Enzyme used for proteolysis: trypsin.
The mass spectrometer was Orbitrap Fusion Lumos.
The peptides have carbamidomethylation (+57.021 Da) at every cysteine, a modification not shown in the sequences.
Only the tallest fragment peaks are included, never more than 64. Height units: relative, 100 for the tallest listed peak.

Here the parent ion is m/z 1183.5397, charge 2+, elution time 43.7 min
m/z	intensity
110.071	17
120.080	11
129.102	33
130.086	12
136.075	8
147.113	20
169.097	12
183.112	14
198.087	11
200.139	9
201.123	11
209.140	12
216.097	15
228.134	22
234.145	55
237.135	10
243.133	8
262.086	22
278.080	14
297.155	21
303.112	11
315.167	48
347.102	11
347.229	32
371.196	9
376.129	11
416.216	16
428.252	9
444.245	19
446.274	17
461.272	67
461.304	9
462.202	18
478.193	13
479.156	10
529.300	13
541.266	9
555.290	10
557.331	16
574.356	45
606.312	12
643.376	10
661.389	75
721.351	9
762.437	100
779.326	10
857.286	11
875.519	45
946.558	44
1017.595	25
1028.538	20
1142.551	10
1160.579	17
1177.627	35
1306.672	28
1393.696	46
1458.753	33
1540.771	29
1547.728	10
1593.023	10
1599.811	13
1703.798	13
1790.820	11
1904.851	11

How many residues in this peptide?
21 residues in total.

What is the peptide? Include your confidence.
VTNM(+15.99)NSM(+31.99)FSECAALTSLNLSK
ID confidence: very likely, 90%

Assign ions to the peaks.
{"120.080": "imm F", "129.102": "y(1)-H2O", "130.086": "y(1)-NH3", "147.113": "y(1)", "183.112": "b(2)-H2O", "198.087": "TN-H2O internal", "200.139": "LN-CO internal", "201.123": "b(2)", "216.097": "TN internal", "228.134": "LN internal", "234.145": "y(2)", "262.086": "NM(+15.99) internal", "297.155": "b(3)-H2O", "303.112": "CAA internal", "315.167": "b(3)", "347.229": "y(3)", "376.129": "NM(+15.99)N internal", "416.216": "TSLN internal", "428.252": "SLNL internal", "444.245": "y(4)-NH3", "461.272": "y(4)", "462.202": "b(4)", "557.331": "y(5)-NH3", "574.356": "y(5)", "643.376": "y(6)-H2O", "661.389": "y(6)", "762.437": "y(7)", "875.519": "y(8)", "946.558": "y(9)", "1017.595": "y(10)", "1177.627": "y(11)", "1306.672": "y(12)", "1393.696": "y(13)", "1540.771": "y(14)", "1703.798": "y(15)", "1790.820": "y(16)"}

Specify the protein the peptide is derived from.
BspA family leucine-rich repeat surface protein (CUB97_00950, A0A2M8M6Z6), residues 155 to 175; the same sequence is also encoded elsewhere (other genes: 7).